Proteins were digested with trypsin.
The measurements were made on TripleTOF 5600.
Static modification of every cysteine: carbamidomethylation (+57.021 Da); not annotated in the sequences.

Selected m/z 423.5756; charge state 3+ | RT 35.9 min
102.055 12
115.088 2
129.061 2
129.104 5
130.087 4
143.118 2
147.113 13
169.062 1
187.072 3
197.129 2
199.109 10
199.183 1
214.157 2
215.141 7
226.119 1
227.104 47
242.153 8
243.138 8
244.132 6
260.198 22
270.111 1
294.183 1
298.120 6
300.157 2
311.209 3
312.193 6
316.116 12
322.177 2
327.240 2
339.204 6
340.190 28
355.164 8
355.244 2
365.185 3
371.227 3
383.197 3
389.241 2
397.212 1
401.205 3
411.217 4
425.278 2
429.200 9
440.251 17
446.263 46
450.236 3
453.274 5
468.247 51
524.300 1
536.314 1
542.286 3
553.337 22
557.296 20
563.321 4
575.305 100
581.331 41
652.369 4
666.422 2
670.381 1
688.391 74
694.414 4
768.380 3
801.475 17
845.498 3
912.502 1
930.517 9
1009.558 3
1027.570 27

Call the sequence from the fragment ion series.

Given a precursor m/z of 423.5756 and a charge of 3+, the neutral mass equals 1267.705 Da.

y series | from C-terminus | start H2O + H+ (19.018):
y1 147.113: +128.095 = K
y2 260.198: +113.085 = L/I
y3 389.241: +129.043 = E
y4 446.263: +57.022 = G
y5 575.305: +129.042 = E
y6 688.391: +113.086 = L/I
y7 801.475: +113.084 = L/I
y8 930.517: +129.042 = E
y9 1027.570: +97.053 = P
From the last y ion to the whole peptide (MH+): 241.14 = a gap (could be L/I + Q, in either order)

b ladder, read from the N-terminal end, beginning with a proton (1.007):
b 242.153: +241.146 = a gap (could be L/I + Q, in either order)
b 339.204: +97.051 = P
b 468.247: +129.043 = E
b 581.331: +113.084 = L/I
b 694.414: +113.083 = L/I

These steps get as far as [241.146]PELLEGELK, leaving the gaps open. Leu and Ile weigh the same, so both are written L.

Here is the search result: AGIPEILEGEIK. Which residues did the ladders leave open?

AGI accounts for the 241.146 gap (calc. 241.143).
The whole peptide comes to 1267.702 Da, against 1267.705 measured.

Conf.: 0.99
Assignments: E immonium 102.06 | y_1-H2O 129.10 | y_1-NH3 130.09 | y_1 147.11 | internal EG-H2O 169.06 | internal EG 187.07 | internal PE-CO 199.11 | a_3 214.16 | internal PE 227.10 | b_3 242.15 | y_2 260.20 | internal LEG 300.16 | a_4 311.21 | internal EGE 316.12 | internal IPE-H2O 322.18 | b_4 339.20 | internal IPE 340.19 | y_3-H2O 371.23 | y_3 389.24 | internal GIPE 397.21 | internal LEGE 429.20 | a_5 440.25 | y_4 446.26 | b_5-H2O 450.24 | internal IPEI 453.27 | b_5 468.25 | a_6 553.34 | y_5-H2O 557.30 | b_6-H2O 563.32 | y_5 575.31 | b_6 581.33 | a_7 666.42 | y_6-H2O 670.38 | y_6 688.39 | b_7 694.41 | y_7 801.48 | y_8-H2O 912.50 | y_8 930.52 | y_9-H2O 1009.56 | y_9 1027.57